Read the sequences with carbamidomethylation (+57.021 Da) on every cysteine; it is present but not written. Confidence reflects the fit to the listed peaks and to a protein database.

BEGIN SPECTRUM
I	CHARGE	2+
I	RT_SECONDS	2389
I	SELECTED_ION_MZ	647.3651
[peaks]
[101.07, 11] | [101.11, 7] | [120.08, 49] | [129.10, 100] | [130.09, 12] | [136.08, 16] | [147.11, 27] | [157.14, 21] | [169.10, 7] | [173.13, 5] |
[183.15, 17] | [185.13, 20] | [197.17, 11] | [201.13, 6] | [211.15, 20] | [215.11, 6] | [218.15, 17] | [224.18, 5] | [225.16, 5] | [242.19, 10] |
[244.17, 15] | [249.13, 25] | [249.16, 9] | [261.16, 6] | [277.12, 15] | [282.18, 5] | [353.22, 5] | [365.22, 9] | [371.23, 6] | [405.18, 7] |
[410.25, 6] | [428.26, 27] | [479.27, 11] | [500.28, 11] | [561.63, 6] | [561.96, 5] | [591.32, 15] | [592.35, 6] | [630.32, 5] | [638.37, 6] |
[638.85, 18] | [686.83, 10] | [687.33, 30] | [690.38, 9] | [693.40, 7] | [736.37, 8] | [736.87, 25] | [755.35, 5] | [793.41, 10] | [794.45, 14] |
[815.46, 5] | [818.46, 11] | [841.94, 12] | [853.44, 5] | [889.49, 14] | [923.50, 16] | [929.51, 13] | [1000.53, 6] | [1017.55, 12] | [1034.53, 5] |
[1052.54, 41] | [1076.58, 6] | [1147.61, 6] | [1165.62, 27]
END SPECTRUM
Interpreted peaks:
147.11 y1
218.15 y2
365.22 y3
479.27 y4
693.40 y6
794.45 y7
923.50 y8
1052.54 y9
1165.62 y10
242.19 b2
371.23 b3
500.28 b4
815.46 b7
929.51 b8
1076.58 b9
1147.61 b10
129.10 y1-H2O
130.09 y1-NH3
201.13 y2-NH3
1034.53 y9-H2O
224.18 b2-H2O
225.16 b2-NH3
353.22 b3-H2O
101.11 a1
638.85 precursor-NH3²⁺
120.08 immonium F
Proposed peptides: {"KLEETTLNFAK": "99%"}
Elemental formula: C58H96N14O19
Monoisotopic mass: 1292.6976 Da
Explained intensity: 50%
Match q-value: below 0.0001
Precursor neutral mass: 1292.716 Da
Looks chimeric with: FEQANLYPSPK (2+, m/z 647.34): y2 244.17, b2 277.12, b3 405.18, y4 428.26, y5 591.32, y7 818.46, y8 889.49, y9 1017.55

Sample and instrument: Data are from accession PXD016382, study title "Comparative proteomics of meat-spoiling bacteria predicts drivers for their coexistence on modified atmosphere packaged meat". Sample details: material: bacterial cells; medium: meat simulation medium; time: exponential growth phase. For digestion, trypsin was used. The instrument was Q Exactive HF-X, and the fragmentation method was HCD.